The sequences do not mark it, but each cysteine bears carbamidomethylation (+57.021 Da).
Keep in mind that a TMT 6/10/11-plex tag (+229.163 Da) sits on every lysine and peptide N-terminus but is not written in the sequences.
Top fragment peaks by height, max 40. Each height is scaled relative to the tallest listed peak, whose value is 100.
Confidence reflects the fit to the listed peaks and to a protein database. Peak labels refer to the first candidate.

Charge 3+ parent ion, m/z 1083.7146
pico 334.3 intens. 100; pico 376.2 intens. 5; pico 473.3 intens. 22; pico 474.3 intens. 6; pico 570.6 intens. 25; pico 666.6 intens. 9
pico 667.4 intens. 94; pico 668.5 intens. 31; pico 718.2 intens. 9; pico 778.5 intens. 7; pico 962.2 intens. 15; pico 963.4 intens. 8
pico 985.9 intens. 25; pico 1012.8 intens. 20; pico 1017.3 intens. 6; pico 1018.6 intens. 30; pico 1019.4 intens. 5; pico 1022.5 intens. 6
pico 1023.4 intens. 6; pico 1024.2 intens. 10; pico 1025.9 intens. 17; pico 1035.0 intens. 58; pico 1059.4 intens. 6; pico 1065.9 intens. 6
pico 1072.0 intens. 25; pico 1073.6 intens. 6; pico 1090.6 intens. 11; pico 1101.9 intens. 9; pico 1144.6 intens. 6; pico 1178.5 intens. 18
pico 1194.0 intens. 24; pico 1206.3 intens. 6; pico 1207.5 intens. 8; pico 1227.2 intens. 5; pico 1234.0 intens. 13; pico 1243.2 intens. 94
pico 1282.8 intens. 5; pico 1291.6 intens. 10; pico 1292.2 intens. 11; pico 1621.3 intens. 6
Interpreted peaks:
y1 +K 376.2
y2 +P 473.3
y3 +P 570.6
y4 +P 667.4
y4++ 334.3
y16++ 1144.6
b4 718.2
b6 +DE 962.2
b8 +DE 1206.3
b17++ 1227.2
b18++ +E 1292.2
y5-H2O 778.5
b7-H2O 1059.4
b17-H3PO4++ 1178.5
b18-H3PO4++ 1243.2
b18-H2O++ 1282.8
b19-H3PO4++ 1291.6
y4 M+1 668.5
ID: DEDEDEDES[Phospho]S[Phospho]EEDS[Phospho]EDEEPPPK
Estimated confidence: 0.75
Neutral mass: 3248.122 Da

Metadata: Organism: Homo sapiens. Conditions of this sample: strain: HEK293T; material: cells; extract: phosphopeptide enrichment (Fe-NTA); fraction: 1. The proteins underwent trypsin digestion. Acquisition: CID on Orbitrap Fusion Lumos. MS2 resolution: low (0.5 m/z tolerance).